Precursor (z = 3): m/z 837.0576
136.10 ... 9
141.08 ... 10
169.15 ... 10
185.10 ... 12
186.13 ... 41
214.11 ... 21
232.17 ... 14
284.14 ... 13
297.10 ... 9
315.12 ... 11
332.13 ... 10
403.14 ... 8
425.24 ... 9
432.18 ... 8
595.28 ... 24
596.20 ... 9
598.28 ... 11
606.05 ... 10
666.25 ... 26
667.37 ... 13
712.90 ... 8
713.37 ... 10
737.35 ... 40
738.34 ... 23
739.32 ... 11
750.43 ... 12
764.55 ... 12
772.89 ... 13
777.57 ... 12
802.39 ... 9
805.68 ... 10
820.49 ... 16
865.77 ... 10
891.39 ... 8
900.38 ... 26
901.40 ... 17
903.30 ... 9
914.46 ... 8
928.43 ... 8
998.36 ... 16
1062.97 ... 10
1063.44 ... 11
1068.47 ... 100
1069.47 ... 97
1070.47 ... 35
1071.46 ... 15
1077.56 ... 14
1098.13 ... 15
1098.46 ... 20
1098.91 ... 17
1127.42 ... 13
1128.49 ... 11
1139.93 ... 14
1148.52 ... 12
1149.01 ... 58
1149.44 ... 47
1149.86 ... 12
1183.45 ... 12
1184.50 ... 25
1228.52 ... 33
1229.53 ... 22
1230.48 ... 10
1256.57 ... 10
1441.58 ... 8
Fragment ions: nothing assigned
Sequences that fit: no peptide assigned
Precursor neutral mass: 2508.151 Da

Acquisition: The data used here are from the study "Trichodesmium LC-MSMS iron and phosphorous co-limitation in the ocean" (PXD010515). The sample originates from Trichodesmium erythraeum IMS101. Sample details: strain: IMS101. The protease used was trypsin. The instrument was Orbitrap Fusion. Fragments were measured at unit resolution, so match them within 0.5 m/z.